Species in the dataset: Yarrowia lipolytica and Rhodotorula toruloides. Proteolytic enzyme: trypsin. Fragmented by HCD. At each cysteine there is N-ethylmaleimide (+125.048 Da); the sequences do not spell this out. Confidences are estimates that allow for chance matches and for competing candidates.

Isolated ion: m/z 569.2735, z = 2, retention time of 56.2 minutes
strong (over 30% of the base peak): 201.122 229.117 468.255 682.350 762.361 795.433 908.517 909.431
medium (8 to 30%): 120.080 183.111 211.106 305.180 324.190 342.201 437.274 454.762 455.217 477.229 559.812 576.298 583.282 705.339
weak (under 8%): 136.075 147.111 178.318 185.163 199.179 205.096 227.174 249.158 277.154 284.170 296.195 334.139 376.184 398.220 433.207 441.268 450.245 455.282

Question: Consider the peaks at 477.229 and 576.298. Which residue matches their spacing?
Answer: Measured gap 99.069 versus residue mass 99.068: a match to valine (V).

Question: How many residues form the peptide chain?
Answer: Length: 11 residues.

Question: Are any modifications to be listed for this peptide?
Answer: No.

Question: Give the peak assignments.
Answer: {"201.122": "a2", "762.361": "y8", "229.117": "b2", "909.431": "y9", "120.080": "F immonium", "576.298": "y6", "477.229": "y5", "455.217": "y9(2+)", "705.339": "y7", "305.180": "y3", "211.106": "b2-H2O", "205.096": "FG internal", "334.139": "FGE internal", "376.184": "b3", "433.207": "b4", "147.111": "y1"}

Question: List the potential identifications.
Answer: DLFGEVGDGTK 99%